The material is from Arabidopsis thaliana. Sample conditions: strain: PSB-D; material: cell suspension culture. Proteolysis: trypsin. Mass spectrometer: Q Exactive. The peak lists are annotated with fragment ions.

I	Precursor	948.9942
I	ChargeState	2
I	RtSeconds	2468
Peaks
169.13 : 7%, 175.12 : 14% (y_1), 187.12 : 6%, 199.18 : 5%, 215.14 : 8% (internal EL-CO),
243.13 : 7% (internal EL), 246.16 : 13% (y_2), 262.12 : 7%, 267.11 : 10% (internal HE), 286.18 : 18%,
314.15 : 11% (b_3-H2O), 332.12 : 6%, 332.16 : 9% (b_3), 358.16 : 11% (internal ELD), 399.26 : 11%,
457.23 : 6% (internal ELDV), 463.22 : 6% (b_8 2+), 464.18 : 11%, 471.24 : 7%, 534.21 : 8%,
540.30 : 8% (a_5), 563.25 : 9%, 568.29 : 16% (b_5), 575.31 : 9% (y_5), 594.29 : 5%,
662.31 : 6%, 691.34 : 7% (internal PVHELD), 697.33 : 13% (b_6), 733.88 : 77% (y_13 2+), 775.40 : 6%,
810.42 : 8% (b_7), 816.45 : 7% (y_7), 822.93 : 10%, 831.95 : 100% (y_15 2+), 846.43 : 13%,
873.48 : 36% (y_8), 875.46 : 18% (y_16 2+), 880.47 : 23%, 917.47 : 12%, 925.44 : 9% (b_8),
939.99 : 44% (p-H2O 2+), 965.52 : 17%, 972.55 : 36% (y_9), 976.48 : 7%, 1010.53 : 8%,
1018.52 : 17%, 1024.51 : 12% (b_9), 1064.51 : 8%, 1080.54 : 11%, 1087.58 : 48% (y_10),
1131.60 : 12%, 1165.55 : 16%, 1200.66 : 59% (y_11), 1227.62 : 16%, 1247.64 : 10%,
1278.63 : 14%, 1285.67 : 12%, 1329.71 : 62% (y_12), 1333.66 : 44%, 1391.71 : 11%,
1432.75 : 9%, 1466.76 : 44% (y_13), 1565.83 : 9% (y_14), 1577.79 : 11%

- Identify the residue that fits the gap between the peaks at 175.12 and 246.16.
  Peak-to-peak difference 71.04; matches alanine (A), residue mass 71.04.

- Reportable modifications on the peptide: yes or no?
  The answer is no.

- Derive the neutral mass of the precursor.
  Result 1895.974 Da; calc: (m/z − 1.00728) × 2.

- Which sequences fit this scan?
  1. FSPVHELDVGQILSEAR - very strong, 99%

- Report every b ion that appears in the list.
  b3, b5, b6, b7, b8 and b9.

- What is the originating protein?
  Calmodulin-binding transcription activator 3 (CAMTA3, Q8GSA7), residues 7 to 23 (other genes whose proteins hold it: 3).